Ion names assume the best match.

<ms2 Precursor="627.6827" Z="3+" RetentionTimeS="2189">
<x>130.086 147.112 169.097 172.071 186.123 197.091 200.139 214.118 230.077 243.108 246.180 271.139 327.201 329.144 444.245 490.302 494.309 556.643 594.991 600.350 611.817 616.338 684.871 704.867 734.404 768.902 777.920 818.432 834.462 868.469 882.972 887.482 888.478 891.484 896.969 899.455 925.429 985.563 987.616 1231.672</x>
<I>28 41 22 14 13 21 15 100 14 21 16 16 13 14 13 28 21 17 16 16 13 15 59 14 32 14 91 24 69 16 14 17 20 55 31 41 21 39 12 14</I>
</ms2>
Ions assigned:
y1	147.112
y2	246.180
y4	490.302
y8	987.616
y8^2	494.309
y10	1231.672
y10^2	616.338
y11^2	684.871
y12^2	734.404
y13^2	777.920
y14^2	834.462
y14^3	556.643
y15^2	891.484
b2	214.118
b3	327.201
b14^2	818.432
y1-NH3	130.086
y15-NH3^2	882.972
b2-NH3	197.091
a2	186.123
Potential peptides: {"VNLSVHEDKNRVPFVK": "99%"}
Calculated mass: 1880.0268 Da
Precursor error: -0.3 ppm
Share of listed intensity explained: 64%
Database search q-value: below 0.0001
Observed mass: 1880.026 Da

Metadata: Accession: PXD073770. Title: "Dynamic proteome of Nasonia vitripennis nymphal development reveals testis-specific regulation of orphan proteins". Origin (species): Nasonia vitripennis. The digesting enzyme was trypsin. MS instrument: Q Exactive HF.